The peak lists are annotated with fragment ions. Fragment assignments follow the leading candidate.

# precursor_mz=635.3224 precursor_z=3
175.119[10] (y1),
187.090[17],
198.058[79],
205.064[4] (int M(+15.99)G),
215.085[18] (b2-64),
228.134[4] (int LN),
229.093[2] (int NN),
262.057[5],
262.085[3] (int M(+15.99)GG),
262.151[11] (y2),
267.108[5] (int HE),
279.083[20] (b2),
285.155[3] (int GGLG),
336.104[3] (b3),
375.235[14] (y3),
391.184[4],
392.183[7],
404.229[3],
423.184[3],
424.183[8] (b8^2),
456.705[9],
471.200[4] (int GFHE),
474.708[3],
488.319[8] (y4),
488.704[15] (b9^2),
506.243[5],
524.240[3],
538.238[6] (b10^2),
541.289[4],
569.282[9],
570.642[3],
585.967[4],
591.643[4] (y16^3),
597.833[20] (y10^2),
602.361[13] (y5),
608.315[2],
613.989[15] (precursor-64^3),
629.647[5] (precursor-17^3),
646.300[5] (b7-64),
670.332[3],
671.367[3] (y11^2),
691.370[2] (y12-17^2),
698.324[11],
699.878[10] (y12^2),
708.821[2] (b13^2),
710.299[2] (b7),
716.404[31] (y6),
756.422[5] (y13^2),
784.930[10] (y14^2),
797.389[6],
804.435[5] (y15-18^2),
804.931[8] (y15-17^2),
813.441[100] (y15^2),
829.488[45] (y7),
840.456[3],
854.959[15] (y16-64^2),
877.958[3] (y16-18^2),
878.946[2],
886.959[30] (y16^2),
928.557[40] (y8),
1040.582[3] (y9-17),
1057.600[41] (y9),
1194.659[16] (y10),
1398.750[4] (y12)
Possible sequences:
1. MM(+15.99)GGLGFHEVLNNLISR: probable, 95%
Modified residues: oxidation on M2; Calculated monoisotopic mass: 1902.9444 Da; Mass error: +0.5 ppm; Explained intensity: 76%; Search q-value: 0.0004; Organism: Homo sapiens

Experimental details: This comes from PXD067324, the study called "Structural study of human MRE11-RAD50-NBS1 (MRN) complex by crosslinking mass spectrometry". The material is from Homo sapiens. Experimental condition: material: purified recombinant MRN complex with ATM and DNA; strain: Expi293F (expression host); treatment: BS3 crosslinking with 80 bp dsDNA, ATP and ATM; extract: in-gel trypsin digest. Cleavage enzyme: trypsin. MS/MS acquired on Orbitrap Exploris 480. Where isotope peaks gave a fragment's charge, it was converted to its singly charged m/z.